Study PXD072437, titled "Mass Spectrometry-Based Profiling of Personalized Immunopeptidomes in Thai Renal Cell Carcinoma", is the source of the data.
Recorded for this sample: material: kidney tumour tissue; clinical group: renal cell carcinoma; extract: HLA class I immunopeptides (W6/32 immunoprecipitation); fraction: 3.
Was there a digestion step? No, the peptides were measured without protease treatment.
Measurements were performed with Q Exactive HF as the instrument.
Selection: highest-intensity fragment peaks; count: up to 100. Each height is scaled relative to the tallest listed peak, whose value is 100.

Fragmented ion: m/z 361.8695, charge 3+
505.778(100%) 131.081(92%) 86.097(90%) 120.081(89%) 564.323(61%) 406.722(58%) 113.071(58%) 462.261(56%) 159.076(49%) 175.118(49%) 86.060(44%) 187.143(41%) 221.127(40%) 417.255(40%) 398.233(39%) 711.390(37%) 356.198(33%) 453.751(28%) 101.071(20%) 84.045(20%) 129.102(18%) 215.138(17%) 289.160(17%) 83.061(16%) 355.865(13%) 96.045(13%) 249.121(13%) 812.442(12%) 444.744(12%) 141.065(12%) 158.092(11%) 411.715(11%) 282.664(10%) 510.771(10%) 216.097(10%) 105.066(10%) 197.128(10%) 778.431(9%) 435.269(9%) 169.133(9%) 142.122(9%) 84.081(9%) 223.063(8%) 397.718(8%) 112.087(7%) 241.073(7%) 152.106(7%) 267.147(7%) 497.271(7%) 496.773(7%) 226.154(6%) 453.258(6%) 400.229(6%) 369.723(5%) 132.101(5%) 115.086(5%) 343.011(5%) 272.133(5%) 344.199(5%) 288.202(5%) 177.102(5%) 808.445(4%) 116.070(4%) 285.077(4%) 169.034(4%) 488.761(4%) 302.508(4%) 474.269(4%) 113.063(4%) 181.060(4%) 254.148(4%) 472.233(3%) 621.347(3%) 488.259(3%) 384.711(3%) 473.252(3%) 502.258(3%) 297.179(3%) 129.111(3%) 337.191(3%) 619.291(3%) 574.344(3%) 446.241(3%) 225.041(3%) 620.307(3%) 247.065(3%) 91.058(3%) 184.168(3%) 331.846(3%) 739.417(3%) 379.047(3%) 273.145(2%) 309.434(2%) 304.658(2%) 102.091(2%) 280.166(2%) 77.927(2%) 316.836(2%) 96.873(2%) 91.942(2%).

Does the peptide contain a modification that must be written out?
The answer is no.

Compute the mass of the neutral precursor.
Using (m/z − 1.00728) × 3, the mass is 1082.587 Da.

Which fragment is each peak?
175.12 -> y1 | 289.16 -> y2 | 417.26 -> y3 | 564.32 -> y4 | 282.66 -> y4^2 | 711.39 -> y5 | 356.20 -> y5^2 | 812.44 -> y6 | 406.72 -> y6^2 | 159.08 -> b2 | 158.09 -> y1-NH3 | 272.13 -> y2-NH3 | 400.23 -> y3-NH3 | 397.72 -> y6-H2O^2 | 141.07 -> b2-H2O | 254.15 -> b3-H2O | 502.26 -> b5-H2O | 446.24 -> b8-H2O^2 | 131.08 -> a2 | 355.87 -> p-H2O^3 | 187.14 -> TL-CO internal | 197.13 -> TL-H2O internal | 215.14 -> TL internal | 221.13 -> TF-CO internal | 249.12 -> TF internal | 84.08 -> imm. K-NH3 | 86.10 -> imm. L/I | 112.09 -> imm. R-NH3 | 120.08 -> imm. F

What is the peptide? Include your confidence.
1. GTLTFFKNR (prob. 99%)

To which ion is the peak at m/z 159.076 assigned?
For m/z 159.076, the assignment is b2: the first 2 residues (GT), charge 1+.